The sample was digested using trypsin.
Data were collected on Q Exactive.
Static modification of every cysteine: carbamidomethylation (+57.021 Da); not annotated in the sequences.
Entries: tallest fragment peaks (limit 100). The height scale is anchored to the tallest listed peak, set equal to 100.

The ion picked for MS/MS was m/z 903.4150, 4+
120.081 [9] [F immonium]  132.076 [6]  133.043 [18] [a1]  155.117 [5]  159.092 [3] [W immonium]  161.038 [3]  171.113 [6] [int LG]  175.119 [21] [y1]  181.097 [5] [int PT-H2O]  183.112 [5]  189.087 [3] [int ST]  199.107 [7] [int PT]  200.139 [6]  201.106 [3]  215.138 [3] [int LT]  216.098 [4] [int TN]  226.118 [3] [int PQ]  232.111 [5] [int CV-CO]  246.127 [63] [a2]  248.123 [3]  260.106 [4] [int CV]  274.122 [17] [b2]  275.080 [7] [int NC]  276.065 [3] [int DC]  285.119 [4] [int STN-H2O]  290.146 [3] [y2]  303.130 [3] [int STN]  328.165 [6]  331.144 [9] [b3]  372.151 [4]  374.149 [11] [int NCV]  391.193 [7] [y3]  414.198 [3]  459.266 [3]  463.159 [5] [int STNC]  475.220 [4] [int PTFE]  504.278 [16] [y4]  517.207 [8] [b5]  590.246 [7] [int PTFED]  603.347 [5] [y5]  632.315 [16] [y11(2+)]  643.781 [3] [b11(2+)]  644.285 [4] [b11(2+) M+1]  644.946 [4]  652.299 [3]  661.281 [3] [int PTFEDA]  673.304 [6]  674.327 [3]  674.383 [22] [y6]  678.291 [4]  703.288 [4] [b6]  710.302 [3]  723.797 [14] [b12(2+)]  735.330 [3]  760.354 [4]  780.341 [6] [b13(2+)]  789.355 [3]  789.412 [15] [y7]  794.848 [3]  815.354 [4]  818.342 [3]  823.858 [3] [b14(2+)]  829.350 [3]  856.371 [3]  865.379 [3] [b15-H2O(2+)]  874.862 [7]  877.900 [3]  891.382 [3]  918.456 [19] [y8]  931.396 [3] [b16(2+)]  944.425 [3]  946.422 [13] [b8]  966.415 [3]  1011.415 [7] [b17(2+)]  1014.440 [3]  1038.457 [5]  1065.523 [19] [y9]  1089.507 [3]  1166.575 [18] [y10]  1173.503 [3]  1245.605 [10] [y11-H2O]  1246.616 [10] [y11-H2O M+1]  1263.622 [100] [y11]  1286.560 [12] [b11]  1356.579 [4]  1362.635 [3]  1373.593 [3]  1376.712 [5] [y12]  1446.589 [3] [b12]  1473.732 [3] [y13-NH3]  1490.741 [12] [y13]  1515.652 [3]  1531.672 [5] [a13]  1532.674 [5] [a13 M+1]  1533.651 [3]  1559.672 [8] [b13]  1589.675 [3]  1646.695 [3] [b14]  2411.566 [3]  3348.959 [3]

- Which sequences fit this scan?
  {"CLGGEWSRPQDCISTNCVNLPTFEDAVLTDR": "99%"}

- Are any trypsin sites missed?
  None present.

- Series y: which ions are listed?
  y1, y2, y3, y4, y5, y6, y7, y8, y9, y10, y11, y12 and y13.